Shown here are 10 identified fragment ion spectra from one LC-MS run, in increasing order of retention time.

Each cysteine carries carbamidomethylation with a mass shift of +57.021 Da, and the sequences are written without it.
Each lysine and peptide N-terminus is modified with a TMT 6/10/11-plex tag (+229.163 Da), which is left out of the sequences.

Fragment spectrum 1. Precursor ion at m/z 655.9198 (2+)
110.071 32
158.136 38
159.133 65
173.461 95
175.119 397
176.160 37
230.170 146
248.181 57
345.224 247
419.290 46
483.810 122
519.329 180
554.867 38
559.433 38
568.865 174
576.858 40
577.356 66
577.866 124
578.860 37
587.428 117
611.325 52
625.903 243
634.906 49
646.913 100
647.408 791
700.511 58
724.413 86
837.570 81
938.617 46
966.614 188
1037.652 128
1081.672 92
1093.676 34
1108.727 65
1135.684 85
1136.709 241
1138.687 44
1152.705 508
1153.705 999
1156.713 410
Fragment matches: Imm-H = 110.071, y1 = 175.119, intact tag = 230.170, y3 = 345.224, b4^2+ = 483.810, b5^2+ = 519.329, a1 = 559.433, b6^2+ = 568.865, b1 = 587.428, y5 = 611.325, prec-18^2+ = 646.913, prec-17^2+ = 647.408, b2 = 700.511, y6 = 724.413, b3 = 837.570, a4 = 938.617, b4 = 966.614, b5 = 1037.652, a6 = 1108.727, b6 = 1136.709
Best candidate: KLHEAVR
Confidence: high, 99%
Close rivals: none
PTMs: only the fixed ones
Molecular formula: C53[13C]8H105N15[15N]2O14
Theoretical neutral mass: 1309.8236 Da
Error: +1.1 ppm
Bond coverage: 6 of 6
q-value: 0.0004
Precursor neutral mass: 1309.825 Da

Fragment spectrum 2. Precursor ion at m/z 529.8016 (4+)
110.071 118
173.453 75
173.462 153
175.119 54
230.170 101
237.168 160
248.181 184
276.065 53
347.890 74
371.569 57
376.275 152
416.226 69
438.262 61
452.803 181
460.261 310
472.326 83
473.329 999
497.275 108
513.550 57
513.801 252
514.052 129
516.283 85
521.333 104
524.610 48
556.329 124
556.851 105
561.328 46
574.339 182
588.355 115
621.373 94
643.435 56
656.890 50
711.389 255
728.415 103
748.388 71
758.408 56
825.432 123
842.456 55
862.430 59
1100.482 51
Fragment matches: Imm-H = 110.071, intact tag = 230.170, y5^3+ = 347.890, y6^3+ = 371.569, y1 = 376.275, y8^3+ = 438.262, y4^2+ = 452.803, prec-64^4+ = 513.801, prec-64^4+ M+1 = 514.052, y5^2+ = 521.333, y6^2+ = 556.851, b3 = 561.328, y7^2+ = 621.373, y8^2+ = 656.890
Best candidate: ALM[+15.9949]QDAEAHGNKK
Confidence: high, 99%
Close rivals: none
PTMs: oxidation on M3
Molecular formula: C82[13C]12H157N22[15N]3O27S
Theoretical neutral mass: 2115.1715 Da
Error: +2.7 ppm
Bond coverage: 7 of 12
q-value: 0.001
Precursor neutral mass: 2115.177 Da

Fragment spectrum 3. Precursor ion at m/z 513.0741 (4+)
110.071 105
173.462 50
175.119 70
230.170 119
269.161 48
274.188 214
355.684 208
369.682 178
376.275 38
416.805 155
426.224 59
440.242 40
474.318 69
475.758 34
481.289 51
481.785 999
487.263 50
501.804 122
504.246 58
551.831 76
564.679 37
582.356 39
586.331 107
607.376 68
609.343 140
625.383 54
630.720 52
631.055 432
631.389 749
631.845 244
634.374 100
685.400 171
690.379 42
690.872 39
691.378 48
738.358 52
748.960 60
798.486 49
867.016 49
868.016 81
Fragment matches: intact tag = 230.170, y1 = 376.275, y3^2+ = 416.805, y4^2+ = 474.318, b6^2+ = 551.831, y6^2+ = 582.356, b7^2+ = 609.343
Best candidate: AKVETDDVKK
Confidence: fairly high, 90%
Close rivals: none
PTMs: only the fixed ones
Molecular formula: C80[13C]16H165N17[15N]4O26
Theoretical neutral mass: 2048.2653 Da
Error: +1.0 ppm
Bond coverage: 4 of 9
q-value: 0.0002
Precursor neutral mass: 2048.267 Da

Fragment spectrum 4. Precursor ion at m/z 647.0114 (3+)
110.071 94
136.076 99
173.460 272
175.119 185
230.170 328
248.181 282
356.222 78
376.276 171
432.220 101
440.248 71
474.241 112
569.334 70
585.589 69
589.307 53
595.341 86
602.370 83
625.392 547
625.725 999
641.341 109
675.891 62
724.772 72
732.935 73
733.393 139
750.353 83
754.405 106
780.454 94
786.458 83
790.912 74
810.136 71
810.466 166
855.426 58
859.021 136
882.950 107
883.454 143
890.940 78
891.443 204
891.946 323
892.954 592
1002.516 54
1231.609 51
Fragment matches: y1 = 175.119, intact tag = 230.170, y4 = 432.220, b2 = 474.241, y9^2+ = 595.341, prec-17^3+ = 641.341, y11^2+ = 733.393, b4 = 750.353, b9^2+ = 754.405, y12^2+ = 790.912, b12^2+ = 882.950, b12^2+ M+1 = 883.454
Best candidate: EDFEASLKEAGER
Confidence: fairly high, 90%
Close rivals: none
PTMs: only the fixed ones
Molecular formula: C78[13C]8H137N19[15N]2O29
Theoretical neutral mass: 1938.0100 Da
Error: +1.2 ppm
Bond coverage: 5 of 12
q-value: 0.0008
Precursor neutral mass: 1938.012 Da

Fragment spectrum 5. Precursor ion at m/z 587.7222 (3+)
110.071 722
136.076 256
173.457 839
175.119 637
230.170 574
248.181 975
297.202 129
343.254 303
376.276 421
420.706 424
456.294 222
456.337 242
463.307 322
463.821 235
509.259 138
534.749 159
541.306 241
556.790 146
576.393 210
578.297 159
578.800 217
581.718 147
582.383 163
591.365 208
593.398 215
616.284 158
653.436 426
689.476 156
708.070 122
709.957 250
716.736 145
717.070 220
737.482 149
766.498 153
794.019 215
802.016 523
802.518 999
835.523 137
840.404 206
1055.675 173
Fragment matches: Imm-H = 110.071, y1 = 175.119, intact tag = 230.170, b3^2+ = 297.202, b1 = 343.254, y4 = 456.294, b2 = 456.337, y6^2+ = 463.821, prec-18^3+ = 581.718, b3 = 593.398, b7^2+ = 653.436, y10^2+ = 709.957, b9^2+ = 737.482, b10^2+ = 794.019, b5 = 835.523, y7 = 1055.675
Best candidate: LIHLEIKPAIR
Confidence: high, 99%
Close rivals: none
PTMs: only the fixed ones
Molecular formula: C77[13C]8H147N19[15N]2O18
Theoretical neutral mass: 1760.1442 Da
Error: +0.3 ppm
Bond coverage: 8 of 10
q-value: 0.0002
Precursor neutral mass: 1760.145 Da

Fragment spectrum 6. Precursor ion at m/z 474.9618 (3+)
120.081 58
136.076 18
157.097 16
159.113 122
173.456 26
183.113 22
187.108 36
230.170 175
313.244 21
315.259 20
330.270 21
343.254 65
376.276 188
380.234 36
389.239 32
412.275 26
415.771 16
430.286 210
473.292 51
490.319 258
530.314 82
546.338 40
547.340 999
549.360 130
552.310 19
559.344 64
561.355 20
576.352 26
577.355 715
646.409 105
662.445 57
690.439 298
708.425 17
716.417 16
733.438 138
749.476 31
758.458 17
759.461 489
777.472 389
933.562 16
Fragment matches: Imm-F = 120.081, internal-VG = 157.097, internal-SV-28 = 159.113, internal-SV = 187.108, intact tag = 230.170, a1 = 315.259, b1 = 343.254, y1 = 376.276, b2-18 = 412.275, b2 = 430.286, y2-17 = 473.292, y2 = 490.319, y3-17 = 530.314, y3 = 547.340, a3 = 549.360, b3-18 = 559.344, b3 = 577.355, y4 = 646.409, a4 = 662.445, b4 = 690.439, y5-17 = 716.417, y5 = 733.438, a5 = 749.476, b5-18 = 759.461, b5 = 777.472, b7 = 933.562
Best candidate: LSFISVGNK
Confidence: high, 99%
Close rivals: none
PTMs: only the fixed ones
Molecular formula: C60[13C]8H113N13[15N]2O17
Theoretical neutral mass: 1421.8648 Da
Error: -0.9 ppm
Bond coverage: 8 of 8
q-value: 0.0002
Precursor neutral mass: 1421.864 Da

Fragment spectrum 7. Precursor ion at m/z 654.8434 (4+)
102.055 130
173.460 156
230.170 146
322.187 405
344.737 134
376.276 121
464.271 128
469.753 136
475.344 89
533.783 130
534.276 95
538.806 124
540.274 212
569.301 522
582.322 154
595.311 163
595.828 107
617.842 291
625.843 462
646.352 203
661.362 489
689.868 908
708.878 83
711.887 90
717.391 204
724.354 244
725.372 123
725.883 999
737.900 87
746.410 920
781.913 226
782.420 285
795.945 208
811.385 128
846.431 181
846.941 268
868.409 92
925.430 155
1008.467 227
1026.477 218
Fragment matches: Imm-E = 102.055, intact tag = 230.170, y4^2+ = 344.737, b2 = 464.271, y7^2+ = 538.806, b3 = 595.311, y8^2+ = 595.828, y9^2+ = 646.352, y10^2+ = 689.868, b4 = 724.354, y11-17^2+ = 737.900, y11^2+ = 746.410, y12^2+ = 795.945, b5 = 811.385, b6 = 868.409, b7 = 925.430, b8-18 = 1008.467, b8 = 1026.477
Best candidate: SFMESGGTVLSTNWSDVGKR
Confidence: high, 99%
Close rivals: none
PTMs: only the fixed ones
Molecular formula: C108[13C]8H184N28[15N]2O36S
Theoretical neutral mass: 2615.3419 Da
Error: +1.0 ppm
Bond coverage: 13 of 19
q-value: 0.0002
Precursor neutral mass: 2615.344 Da

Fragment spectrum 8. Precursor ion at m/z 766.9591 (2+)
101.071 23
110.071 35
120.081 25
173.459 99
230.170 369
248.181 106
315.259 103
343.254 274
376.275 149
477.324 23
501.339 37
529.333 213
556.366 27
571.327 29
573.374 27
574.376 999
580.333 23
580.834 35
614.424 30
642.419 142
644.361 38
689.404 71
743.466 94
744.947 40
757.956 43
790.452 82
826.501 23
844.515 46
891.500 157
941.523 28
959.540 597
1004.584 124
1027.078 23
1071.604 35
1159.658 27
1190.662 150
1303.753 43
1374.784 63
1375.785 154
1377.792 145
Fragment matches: intact tag = 230.170, a1 = 315.259, b1 = 343.254, y1 = 376.275, y2 = 477.324, a2 = 501.339, b2 = 529.333, y3-18 = 556.366, y3 = 574.376, a3 = 614.424, b3 = 642.419, y4 = 689.404, b4 = 743.466, prec-18^2+ = 757.956, y5 = 790.452, b5-18 = 826.501, b5 = 844.515, y6 = 891.500, b6-18 = 941.523, b6 = 959.540, y7 = 1004.584, y8 = 1190.662
Best candidate: LWLTTDPTK
Confidence: high, 99%
Close rivals: none
PTMs: only the fixed ones
Molecular formula: C66[13C]8H119N13[15N]2O19
Theoretical neutral mass: 1531.9016 Da
Error: +1.4 ppm
Bond coverage: 8 of 8
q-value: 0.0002
Precursor neutral mass: 1531.904 Da

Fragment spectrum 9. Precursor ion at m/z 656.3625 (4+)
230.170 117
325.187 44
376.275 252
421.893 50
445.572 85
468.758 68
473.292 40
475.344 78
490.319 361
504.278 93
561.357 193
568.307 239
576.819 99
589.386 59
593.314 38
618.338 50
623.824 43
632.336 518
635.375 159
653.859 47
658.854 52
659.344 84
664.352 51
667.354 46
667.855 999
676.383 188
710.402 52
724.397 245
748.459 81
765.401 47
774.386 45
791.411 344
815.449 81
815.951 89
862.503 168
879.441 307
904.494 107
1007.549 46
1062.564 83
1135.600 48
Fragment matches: intact tag = 230.170, y1 = 376.275, b6^2+ = 468.758, y2-17 = 473.292, y2 = 490.319, b7^2+ = 504.278, y3 = 561.357, b8^2+ = 568.307, b9-17^2+ = 623.824, b9^2+ = 632.336, b10-18^2+ = 658.854, b10^2+ = 667.855, y4 = 676.383, b11^2+ = 724.397, y5-17 = 774.386, y5 = 791.411, b13-18^2+ = 815.449, b13-18^2+ M+1 = 815.951, y6 = 904.494, b7 = 1007.549, y8 = 1062.564, b8 = 1135.600
Best candidate: LVHNNEAQQAIISALDDANK
Confidence: high, 99%
Close rivals: none
PTMs: only the fixed ones
Molecular formula: C107[13C]8H190N30[15N]2O37
Theoretical neutral mass: 2621.4179 Da
Error: +1.2 ppm
Bond coverage: 13 of 19
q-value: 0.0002
Precursor neutral mass: 2621.421 Da

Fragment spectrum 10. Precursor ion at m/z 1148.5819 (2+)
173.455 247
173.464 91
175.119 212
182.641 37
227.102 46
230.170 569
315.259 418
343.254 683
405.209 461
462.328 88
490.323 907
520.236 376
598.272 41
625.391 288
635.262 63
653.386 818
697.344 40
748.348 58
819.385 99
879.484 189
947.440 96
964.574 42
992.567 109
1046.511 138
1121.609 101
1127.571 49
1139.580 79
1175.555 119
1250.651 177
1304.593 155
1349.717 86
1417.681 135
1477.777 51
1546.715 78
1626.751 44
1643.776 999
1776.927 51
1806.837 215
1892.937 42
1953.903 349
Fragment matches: y1 = 175.119, internal-PE = 227.102, intact tag = 230.170, a1 = 315.259, b1 = 343.254, y3 = 405.209, a2 = 462.328, b2 = 490.323, y4 = 520.236, internal-PEIEE = 598.272, a3 = 625.391, y5 = 635.262, b3 = 653.386, internal-PEIEEV = 697.344, y6 = 748.348, y7 = 819.385, b5 = 879.484, y8 = 947.440, a6 = 964.574, b6 = 992.567, y9 = 1046.511, b7 = 1121.609, prec-18^2+ = 1139.580, y10 = 1175.555, b8 = 1250.651, y11 = 1304.593, b9 = 1349.717, y12 = 1417.681, b10 = 1477.777, y13 = 1546.715, y14-17 = 1626.751, y14 = 1643.776, b13 = 1776.927, y15 = 1806.837, y16 = 1953.903
Best candidate: IFYPEIEEVQALDDTER
Confidence: high, 99%
Close rivals: none
PTMs: only the fixed ones
Molecular formula: C100[13C]4H159N22[15N]O35
Theoretical neutral mass: 2295.1473 Da
Error: +0.8 ppm
Bond coverage: 15 of 16
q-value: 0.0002
Precursor neutral mass: 2295.149 Da

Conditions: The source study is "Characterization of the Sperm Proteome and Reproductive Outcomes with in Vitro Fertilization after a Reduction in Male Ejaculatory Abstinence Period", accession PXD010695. Species: Homo sapiens. The sample: material: sperm from semen; clinical group: normal. Enzyme used for proteolysis: trypsin. Instrument used: Orbitrap Fusion. Fragmentation used: HCD.